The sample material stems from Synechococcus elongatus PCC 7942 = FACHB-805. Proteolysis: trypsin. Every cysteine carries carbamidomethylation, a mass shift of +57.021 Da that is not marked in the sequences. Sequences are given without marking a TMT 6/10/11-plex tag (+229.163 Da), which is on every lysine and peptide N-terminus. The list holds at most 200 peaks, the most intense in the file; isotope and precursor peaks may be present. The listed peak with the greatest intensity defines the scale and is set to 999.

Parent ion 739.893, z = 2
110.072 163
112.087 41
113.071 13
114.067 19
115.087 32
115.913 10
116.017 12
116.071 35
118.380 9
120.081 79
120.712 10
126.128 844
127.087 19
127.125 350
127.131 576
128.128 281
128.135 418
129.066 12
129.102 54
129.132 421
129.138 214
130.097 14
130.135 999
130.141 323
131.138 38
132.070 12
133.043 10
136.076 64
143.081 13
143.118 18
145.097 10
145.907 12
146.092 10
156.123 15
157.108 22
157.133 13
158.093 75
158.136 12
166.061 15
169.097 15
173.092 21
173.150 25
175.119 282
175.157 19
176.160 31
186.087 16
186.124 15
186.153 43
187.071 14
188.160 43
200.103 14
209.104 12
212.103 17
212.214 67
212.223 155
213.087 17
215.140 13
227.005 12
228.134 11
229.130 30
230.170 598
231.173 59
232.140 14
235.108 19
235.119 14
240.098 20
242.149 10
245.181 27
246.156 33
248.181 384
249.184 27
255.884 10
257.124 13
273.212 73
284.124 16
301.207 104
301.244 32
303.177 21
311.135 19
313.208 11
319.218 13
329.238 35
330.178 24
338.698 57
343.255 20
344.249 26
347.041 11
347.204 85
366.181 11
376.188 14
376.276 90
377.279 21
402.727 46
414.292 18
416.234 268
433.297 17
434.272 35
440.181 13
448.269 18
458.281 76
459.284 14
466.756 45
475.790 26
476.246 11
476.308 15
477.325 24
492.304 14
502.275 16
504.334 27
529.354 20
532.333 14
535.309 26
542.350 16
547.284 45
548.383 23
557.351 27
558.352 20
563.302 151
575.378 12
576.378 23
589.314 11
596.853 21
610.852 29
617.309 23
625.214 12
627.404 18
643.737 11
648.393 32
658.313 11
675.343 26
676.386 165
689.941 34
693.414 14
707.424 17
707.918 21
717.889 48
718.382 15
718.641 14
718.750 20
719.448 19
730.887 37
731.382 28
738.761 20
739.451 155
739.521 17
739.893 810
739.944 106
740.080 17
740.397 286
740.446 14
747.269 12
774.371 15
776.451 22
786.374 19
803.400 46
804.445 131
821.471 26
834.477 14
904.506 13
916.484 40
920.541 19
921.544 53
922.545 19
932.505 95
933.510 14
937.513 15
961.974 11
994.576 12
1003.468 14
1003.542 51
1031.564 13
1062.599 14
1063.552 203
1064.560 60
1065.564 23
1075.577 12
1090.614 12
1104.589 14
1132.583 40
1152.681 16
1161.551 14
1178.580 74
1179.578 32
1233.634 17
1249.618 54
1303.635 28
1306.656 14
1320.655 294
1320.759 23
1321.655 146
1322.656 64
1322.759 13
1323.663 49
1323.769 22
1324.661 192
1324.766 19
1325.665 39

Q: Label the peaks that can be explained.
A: imm R-NH3 112.087; imm F 120.081; reporter ion 126.128; reporter ion 127.125; reporter ion 127.131; reporter ion 128.128; reporter ion 128.135; reporter ion 129.132; reporter ion 129.138; reporter ion 130.135; reporter ion 130.141; reporter ion 131.138; y1-H2O 157.108; y1-NH3 158.093; y1 175.119; y2-NH3 229.130; intact tag 230.170; intact tag iso1 231.173; y2 246.156; a1 273.212; b1 301.207; y3-NH3 330.178; y3 347.204; internal DFL 376.188; b2 416.234; y4 476.246; a3 535.309; y5 547.284; b3 563.302; a4 648.393; y6-NH3 658.313; y6 675.343; b4 676.386; precursor-H2O 2+ 730.887; precursor-H2O 2+ iso1 731.382; precursor 2+ 739.893; precursor 2+ iso1 740.397; a5 776.451; y7-NH3 786.374; y7 803.400; b5 804.445; a6 904.506; y8 916.484; b6 932.505; b6 iso1 933.510; b7 1003.542; y9 1063.552; y9 iso1 1064.560; y9 iso2 1065.564; a8 1104.589; b8 1132.583; y10-NH3 1161.551; y10 1178.580; y10 iso1 1179.578; b9 1233.634

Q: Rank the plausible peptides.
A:
1) ADFLQQAETAR	99%